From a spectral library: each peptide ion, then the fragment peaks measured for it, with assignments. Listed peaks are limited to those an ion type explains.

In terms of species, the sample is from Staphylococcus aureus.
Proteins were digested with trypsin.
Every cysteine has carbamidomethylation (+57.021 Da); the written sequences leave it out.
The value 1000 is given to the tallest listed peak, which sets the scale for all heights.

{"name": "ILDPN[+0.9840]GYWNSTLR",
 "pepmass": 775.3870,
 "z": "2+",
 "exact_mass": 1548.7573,
 "MZ": [1436.685, 1323.600, 1208.570, 1191.554, 1190.560, 1111.516, 1094.492, 996.492, 939.469, 759.382, 662.303, 653.791, 653.300, 604.789, 596.280, 595.784, 590.328, 476.282, 433.173, 389.251, 385.138, 342.203, 328.113, 288.203, 270.108, 227.176, 213.087, 199.181, 185.093, 175.119, 159.091, 158.092, 136.075],
 "h": [19, 117, 479, 40, 23, 338, 20, 214, 116, 17, 100, 19, 40, 1000, 57, 34, 93, 101, 22, 21, 27, 120, 17, 22, 23, 139, 71, 307, 64, 45, 18, 16, 38],
 "ann": ["y(12)", "y(11)", "y(10)", "y(10)-NH3", "y(10)-H2O", "y(9)", "y(9)-NH3", "y(8)", "y(7)", "y(6)-NH3", "y(11)++", "y(11)-NH3++", "y(11)-H2O++", "y(10)++", "y(10)-NH3++", "y(10)-H2O++", "y(5)", "y(4)", "PN[+0.9840]GY internal", "y(3)", "DPN[+0.9840]G internal", "b(3)", "DPN[+0.9840] internal", "y(2)", "PN[+0.9840]G internal", "b(2)", "DP internal", "a(2)", "DP-CO internal", "y(1)", "immonium W", "y(1)-NH3", "immonium Y"]}
Chance of being right: 99%